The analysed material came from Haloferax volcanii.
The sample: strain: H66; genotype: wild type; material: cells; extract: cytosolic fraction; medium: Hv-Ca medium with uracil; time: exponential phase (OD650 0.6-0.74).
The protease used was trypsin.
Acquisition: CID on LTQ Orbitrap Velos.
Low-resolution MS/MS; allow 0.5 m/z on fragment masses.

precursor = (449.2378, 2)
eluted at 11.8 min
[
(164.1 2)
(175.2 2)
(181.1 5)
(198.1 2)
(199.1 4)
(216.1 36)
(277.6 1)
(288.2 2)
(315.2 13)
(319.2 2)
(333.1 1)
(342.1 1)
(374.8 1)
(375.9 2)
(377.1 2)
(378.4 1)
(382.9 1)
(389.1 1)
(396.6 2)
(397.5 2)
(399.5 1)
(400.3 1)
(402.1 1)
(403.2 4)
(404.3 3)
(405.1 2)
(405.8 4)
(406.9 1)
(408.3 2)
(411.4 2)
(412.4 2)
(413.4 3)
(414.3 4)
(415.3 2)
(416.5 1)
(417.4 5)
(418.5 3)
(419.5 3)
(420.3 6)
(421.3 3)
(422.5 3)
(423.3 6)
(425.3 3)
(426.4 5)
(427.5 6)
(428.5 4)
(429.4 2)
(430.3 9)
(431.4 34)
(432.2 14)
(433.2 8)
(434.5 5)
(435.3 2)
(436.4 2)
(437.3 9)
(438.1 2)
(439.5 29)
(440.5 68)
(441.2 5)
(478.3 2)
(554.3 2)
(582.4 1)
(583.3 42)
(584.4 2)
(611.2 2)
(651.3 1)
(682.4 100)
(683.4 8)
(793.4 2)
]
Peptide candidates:
1. SQVYTTAK: 99%
Mods: none | Theoretical neutral mass: 896.4603 Da | Mass error: +0.8 ppm | Share of listed intensity explained: 56% | Backbone bonds with an ion: 4 of 7 | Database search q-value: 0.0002 | Observed mass: 896.461 Da | Stretches of unproven order: T5-K8
Annotation: b2-H2O 198.1, b2-NH3 199.1, b2 216.1, b3 315.2, y4-NH3 403.2, y7²⁺ 405.8, y4 420.3, p-H2O²⁺ 440.5, y5 583.3, y5 iso1 584.4, y6 682.4, y6 iso1 683.4